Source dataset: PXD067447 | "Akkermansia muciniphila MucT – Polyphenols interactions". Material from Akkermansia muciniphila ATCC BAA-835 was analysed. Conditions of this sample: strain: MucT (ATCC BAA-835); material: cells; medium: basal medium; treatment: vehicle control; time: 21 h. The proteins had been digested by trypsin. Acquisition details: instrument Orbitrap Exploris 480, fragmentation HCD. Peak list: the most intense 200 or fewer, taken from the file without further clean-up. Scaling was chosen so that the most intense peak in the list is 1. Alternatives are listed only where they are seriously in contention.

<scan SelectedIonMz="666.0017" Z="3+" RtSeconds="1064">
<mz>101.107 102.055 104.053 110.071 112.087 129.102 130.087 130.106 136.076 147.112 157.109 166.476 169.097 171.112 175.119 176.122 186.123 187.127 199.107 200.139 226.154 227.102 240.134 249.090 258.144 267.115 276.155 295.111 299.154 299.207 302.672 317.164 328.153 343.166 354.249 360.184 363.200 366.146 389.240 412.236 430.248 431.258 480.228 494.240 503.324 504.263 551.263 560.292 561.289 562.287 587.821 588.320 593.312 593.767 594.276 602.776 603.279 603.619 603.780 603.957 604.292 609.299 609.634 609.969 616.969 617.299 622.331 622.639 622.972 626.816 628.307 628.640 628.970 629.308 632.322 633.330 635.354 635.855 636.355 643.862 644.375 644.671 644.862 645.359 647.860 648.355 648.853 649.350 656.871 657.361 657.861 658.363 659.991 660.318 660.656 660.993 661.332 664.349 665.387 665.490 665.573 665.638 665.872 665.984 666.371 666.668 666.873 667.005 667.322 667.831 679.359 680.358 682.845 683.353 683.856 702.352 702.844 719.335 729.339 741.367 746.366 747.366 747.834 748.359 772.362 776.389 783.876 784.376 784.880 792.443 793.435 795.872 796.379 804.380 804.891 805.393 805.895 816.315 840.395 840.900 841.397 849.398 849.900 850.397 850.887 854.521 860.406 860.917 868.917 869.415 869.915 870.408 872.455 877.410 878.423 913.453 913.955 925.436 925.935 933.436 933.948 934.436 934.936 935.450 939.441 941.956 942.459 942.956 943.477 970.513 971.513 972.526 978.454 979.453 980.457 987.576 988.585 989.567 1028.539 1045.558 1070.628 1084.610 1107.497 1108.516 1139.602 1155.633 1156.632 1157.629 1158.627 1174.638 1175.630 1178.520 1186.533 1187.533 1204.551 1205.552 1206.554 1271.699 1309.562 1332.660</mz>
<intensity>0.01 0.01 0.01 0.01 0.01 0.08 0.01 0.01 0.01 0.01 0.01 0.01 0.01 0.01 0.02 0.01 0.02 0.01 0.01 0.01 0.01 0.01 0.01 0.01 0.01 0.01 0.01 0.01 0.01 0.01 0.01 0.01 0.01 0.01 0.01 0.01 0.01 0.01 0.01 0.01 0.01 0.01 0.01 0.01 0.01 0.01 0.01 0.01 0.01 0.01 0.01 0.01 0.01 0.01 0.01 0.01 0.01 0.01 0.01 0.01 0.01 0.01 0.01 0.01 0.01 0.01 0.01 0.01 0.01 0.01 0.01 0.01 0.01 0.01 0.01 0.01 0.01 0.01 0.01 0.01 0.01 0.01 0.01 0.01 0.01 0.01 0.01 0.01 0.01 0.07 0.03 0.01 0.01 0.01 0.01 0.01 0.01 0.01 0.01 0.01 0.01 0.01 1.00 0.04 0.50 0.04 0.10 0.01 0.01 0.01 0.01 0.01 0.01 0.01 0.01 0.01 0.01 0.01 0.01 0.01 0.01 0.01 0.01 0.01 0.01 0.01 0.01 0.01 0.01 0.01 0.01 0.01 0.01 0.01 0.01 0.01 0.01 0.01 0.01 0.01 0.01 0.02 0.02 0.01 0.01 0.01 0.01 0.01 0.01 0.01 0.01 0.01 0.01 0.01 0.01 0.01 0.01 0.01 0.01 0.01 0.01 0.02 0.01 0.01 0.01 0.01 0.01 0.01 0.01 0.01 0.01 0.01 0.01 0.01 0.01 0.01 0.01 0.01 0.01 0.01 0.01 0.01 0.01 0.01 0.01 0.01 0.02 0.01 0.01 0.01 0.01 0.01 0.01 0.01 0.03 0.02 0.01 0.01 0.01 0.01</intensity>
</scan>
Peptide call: IGKMYAKPETMNAGDLEK, 0.99
Modified residues: none; Intensity explained: 19%; Bond coverage: 17 of 17; From protein: Uncharacterized protein (Amuc_1473, B2UL22); Protein positions: 79-96; Taxon: Akkermansia muciniphila; Observed mass: 1994.983 Da; Order not shown by the fragments: none
Fragment matches: y1 +K (147.11) | y2 +E (276.16) | y3 +L (389.24) | y4 +D (504.26) | y5 +G (561.29) | y6 +A (632.32) | y7 +N (746.37) | y8 +M (877.41) | y9 +T (978.45) | y10 +E (1107.50) | y11 +P (1204.55) | y11(2+) (602.78) | y12 +K (1332.66) | y13(2+) +A (702.35) | y14(2+) +Y (783.88) | y15(2+) +M (849.40) | y16(2+) +K (913.45) | y16(3+) (609.30) | y17(2+) +G (941.96) | y17(3+) (628.31) | b2 +IG (171.11) | b3 +K (299.21) | b4 +M (430.25) | b5 +Y (593.31) | b6 +A (664.35) | b7 +K (792.44) | b10(2+) +PET (560.29) | b12(2+) +MN (682.85) | b15(2+) +AGD (804.38) | b16(2+) +L (860.92) | b17(2+) +E (925.44) | y1-H2O (129.10) | y1-NH3 (130.09) | y2-H2O (258.14) | y7-NH3 (729.34) | y11-H2O (1186.53) | y11-H2O(2+) (593.77) | y15-H2O(2+) (840.40) | y17-NH3(2+) (933.44) | b4-H2O (412.24) | b15-NH3(2+) (795.87) | a6 (636.36) | precursor-H2O(3+) (659.99) | precursor-NH3(3+) (660.32) | int. GKM (317.16) | int. PET (328.15) | int. YAK (363.20) | int. MYA (366.15) | int. GKMY (480.23) | int. KMYA (494.24) | imm K (101.11) | imm E (102.06) | imm M (104.05) | imm Y (136.08) | y1-H2O+i (130.11) | y5+i (562.29) | y11(2+)+i (603.28) | y11(2+)+2i (603.78) | y16(3+)+i (609.63) | y16(3+)+2i (609.97) | y17(3+)+i (628.64) | y17(3+)+2i (628.97) | y17(3+)+3i (629.31) | y6+i (633.33) | precursor-NH3(3+)+i (660.66) | precursor-NH3(3+)+2i (660.99) | precursor-NH3(3+)+3i (661.33) | y7+i (747.37) | y14(2+)+i (784.38) | y14(2+)+2i (784.88) | b15-NH3(2+)+i (796.38) | y15-H2O(2+)+i (840.90) | y15-H2O(2+)+2i (841.40) | y15(2+)+i (849.90) | y15(2+)+2i (850.40) | y16(2+)+i (913.96) | b17(2+)+i (925.94) | y17(2+)+i (942.46) | y17(2+)+2i (942.96) | y9+i (979.45) | y9+2i (980.46) | y11-H2O+i (1187.53) | y11+i (1205.55) | y11+2i (1206.55)